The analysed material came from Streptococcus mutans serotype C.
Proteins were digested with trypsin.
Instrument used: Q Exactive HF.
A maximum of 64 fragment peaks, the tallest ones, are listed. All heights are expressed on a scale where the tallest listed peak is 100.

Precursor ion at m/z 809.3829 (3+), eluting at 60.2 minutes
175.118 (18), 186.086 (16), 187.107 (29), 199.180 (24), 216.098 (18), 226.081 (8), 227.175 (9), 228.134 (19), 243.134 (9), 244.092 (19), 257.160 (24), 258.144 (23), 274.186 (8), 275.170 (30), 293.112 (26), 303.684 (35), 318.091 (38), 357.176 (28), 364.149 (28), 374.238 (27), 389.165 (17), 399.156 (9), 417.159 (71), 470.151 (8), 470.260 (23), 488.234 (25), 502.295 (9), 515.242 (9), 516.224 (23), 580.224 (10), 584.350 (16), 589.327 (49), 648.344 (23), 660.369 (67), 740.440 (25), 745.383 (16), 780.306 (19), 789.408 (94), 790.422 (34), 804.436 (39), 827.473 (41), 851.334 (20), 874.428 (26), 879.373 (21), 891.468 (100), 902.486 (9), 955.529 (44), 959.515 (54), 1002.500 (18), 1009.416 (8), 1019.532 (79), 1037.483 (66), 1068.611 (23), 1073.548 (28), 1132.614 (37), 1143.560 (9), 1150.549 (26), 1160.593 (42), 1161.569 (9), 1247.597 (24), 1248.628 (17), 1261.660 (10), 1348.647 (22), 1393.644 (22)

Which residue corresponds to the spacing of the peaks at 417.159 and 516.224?
Delta = 99.065; match: valine (V) (residue mass 99.068).

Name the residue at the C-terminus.
K, that is, lysine.

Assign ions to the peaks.
b2: 187.11
y2-H2O: 257.16
y2-NH3: 258.14
y2: 275.17
internal SDD: 318.09
internal YEA: 364.15
y3: 374.24
a4: 389.17
b4-H2O: 399.16
b4: 417.16
a5: 488.23
y4: 502.30
b5: 516.22
y5: 589.33
y6: 660.37
y7: 789.41
y17++: 874.43
b8: 879.37
y8: 902.49
y9: 959.52
y10: 1073.55
y11-NH3: 1143.56
y11: 1160.59
y13: 1348.65

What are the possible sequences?
VSDDVYEAAQTSSNGLEASQVQK, probability 99%

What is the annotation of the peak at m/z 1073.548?
m/z 1073.548 corresponds to y10, i.e. the last 10 residues (NGLEASQVQK), charge 1+.